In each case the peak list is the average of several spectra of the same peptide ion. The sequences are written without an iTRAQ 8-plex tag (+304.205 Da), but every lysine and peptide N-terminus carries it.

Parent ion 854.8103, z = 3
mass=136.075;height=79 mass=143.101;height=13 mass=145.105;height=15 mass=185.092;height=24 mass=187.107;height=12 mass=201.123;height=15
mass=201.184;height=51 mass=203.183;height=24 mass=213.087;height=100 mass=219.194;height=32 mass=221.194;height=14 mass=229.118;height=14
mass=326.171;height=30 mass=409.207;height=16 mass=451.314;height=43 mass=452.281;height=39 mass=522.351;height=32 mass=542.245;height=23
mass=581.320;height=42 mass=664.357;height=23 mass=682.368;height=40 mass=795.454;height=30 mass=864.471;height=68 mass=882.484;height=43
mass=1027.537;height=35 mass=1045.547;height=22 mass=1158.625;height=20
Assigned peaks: 136.075: imm(Y); 185.092: internal-PD-CO; 201.123: internal-LS; 213.087: internal-PD; 229.118: internal-DL; 326.171: internal-LPD; 451.314: y1; 452.281: b1; 522.351: y2; 542.245: internal-PDLTD; 581.320: b2; 664.357: b3-H2O; 682.368: b3; 795.454: b4; 864.471: b5-H2O; 882.484: b5; 1027.537: b6-H2O; 1045.547: b6; 1158.625: b7
Proposed sequence: FETLSYLPDLTDVELAK
How sure: 99%
PTMs: only the fixed ones; Chemical formula: C104[13C]14H188N24[15N]2O36; Monoisotopic mass: 2561.4090 Da; Bond coverage: 9 of 16; Species: Arabidopsis thaliana; Stretches of unproven order: P8-L15

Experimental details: Taxon: Arabidopsis thaliana. Fragmentation used: HCD.